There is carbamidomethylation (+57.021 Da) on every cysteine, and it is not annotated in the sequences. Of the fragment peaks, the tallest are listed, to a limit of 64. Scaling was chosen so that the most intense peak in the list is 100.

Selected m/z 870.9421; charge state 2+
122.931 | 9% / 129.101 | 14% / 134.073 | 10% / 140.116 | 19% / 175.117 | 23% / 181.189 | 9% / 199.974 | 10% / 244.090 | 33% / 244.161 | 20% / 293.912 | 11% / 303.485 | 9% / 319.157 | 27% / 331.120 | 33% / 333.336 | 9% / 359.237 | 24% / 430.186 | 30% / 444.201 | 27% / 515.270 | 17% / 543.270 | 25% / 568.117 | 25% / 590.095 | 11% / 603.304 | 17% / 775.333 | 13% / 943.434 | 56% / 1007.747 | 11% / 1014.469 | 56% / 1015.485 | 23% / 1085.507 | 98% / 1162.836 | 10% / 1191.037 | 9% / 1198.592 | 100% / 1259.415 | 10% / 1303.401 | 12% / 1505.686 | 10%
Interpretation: VSDQIIAAAPGDEDAIR 70% or VSDQILAAAPGDEDAIR 30%
These differ only by I and L, which have the same mass.
Neutral mass: 1739.870 Da
Fragment ions for the first candidate:
122.931 | 9% "none" / 129.101 | 14% "none" / 134.073 | 10% "none" / 140.116 | 19% "none" / 175.117 | 23% "y1" / 181.189 | 9% "none" / 199.974 | 10% "none" / 244.090 | 33% "int. DQ" / 244.161 | 20% "none" / 293.912 | 11% "none" / 303.485 | 9% "none" / 319.157 | 27% "none" / 331.120 | 33% "int. SDQ" / 333.336 | 9% "none" / 359.237 | 24% "y3" / 430.186 | 30% "b4" / 444.201 | 27% "int. SDQI" / 515.270 | 17% "none" / 543.270 | 25% "b5" / 568.117 | 25% "none" / 590.095 | 11% "none" / 603.304 | 17% "y5" / 775.333 | 13% "none" / 943.434 | 56% "y9" / 1007.747 | 11% "none" / 1014.469 | 56% "y10" / 1015.485 | 23% "none" / 1085.507 | 98% "y11" / 1162.836 | 10% "none" / 1191.037 | 9% "none" / 1198.592 | 100% "y12" / 1259.415 | 10% "none" / 1303.401 | 12% "none" / 1505.686 | 10% "none"

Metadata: Conditions of this sample: organism: Nicotiana benthamiana. Enzyme used for proteolysis: trypsin. Spectra were recorded on Orbitrap Exploris 480 using HCD fragmentation.